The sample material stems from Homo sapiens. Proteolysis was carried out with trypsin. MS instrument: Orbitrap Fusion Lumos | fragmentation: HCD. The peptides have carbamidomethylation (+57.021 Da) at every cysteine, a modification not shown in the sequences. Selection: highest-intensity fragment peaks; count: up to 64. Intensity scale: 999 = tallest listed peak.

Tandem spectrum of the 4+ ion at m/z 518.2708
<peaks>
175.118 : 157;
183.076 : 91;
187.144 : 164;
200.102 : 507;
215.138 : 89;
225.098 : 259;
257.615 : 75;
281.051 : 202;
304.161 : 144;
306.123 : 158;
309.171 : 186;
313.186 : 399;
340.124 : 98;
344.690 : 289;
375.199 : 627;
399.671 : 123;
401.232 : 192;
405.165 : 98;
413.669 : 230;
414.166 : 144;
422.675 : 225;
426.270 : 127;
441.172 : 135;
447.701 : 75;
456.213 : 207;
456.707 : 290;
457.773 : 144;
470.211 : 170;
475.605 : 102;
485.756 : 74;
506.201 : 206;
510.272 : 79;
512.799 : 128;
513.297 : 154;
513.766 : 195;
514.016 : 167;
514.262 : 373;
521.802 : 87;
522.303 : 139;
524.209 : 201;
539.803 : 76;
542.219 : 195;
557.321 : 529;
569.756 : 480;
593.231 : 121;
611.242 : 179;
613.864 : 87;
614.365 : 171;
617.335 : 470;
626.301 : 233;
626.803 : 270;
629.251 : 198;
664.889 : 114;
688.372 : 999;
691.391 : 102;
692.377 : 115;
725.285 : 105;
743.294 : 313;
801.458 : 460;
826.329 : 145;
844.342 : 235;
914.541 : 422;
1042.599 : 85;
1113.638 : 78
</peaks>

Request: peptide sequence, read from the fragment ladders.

The precursor ion at m/z 518.2708 carries charge 4+, so its neutral mass is 2069.054 Da.

In the y series, reading runs from the C-terminus and begins at water plus a proton (19.018):
y1 175.118: +156.100 = R
y2 304.161: +129.043 = E
y3 375.199: +71.038 = A
y ion 617.335: +242.136 = a mass that would fit E + L/I, or K + N
y ion 688.372: +71.037 = A
y ion 801.458: +113.086 = L/I
y ion 914.541: +113.083 = L/I
y ion 1042.599: +128.058 = Q
y ion 1113.638: +71.039 = A
Remaining mass between the last y ion and MH+: 956.42 = a stretch that the mass alone does not identify

The b ladder begins at 1.007 (a proton) and is read from the N-terminus:
b2 225.098: +224.091 = a mass that would fit H + S
b3 340.124: +115.026 = D
b4 441.172: +101.048 = T
b5 542.219: +101.047 = T
b6 629.251: +87.032 = S
b7 743.294: +114.043 = N
b8 844.342: +101.048 = T

b 844.342 plus y 1113.638 differs from the neutral mass plus two protons by 113.09 = L/I

The steps fix <gap 224.091>DTTSNTLAQLLA<gap 242.136>AER, where a mass stands for residues that they leave open. L is written for L/I.

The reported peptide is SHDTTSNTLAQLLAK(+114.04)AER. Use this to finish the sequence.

- SH: calculated 224.091, observed 224.091
- K(+114.04): calculated 242.138, observed 242.136
Whole peptide: calculated 2069.050 Da, measured 2069.054.

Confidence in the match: 0.99
Fragment ions: 175.12 -> y1, 304.16 -> y2, 375.20 -> y3, 617.34 -> y4, 309.17 -> y4^2, 688.37 -> y5, 344.69 -> y5^2, 801.46 -> y6, 401.23 -> y6^2, 914.54 -> y7, 457.77 -> y7^2, 1042.60 -> y8, 521.80 -> y8^2, 1113.64 -> y9, 557.32 -> y9^2, 613.86 -> y10^2, 225.10 -> b2, 340.12 -> b3, 441.17 -> b4, 542.22 -> b5, 629.25 -> b6, 743.29 -> b7, 844.34 -> b8, 422.68 -> b8^2, 512.80 -> y8-H2O^2, 524.21 -> b5-H2O, 611.24 -> b6-H2O, 306.12 -> b6-H2O^2, 725.29 -> b7-H2O, 826.33 -> b8-H2O, 413.67 -> b8-H2O^2, 414.17 -> b8-NH3^2, 470.21 -> b9-H2O^2, 569.76 -> b11-H2O^2, 626.30 -> b12-H2O^2, 513.77 -> p-H2O^4, 514.02 -> p-NH3^4, 187.14 -> TL-CO internal, 200.10 -> AQ internal, 215.14 -> TL internal, 313.19 -> LAQ internal, 426.27 -> LAQL internal, 514.26 -> AK(+114.04)AE internal, 513.30 -> y8-H2O^2 iso1, 626.80 -> b12-H2O^2 iso1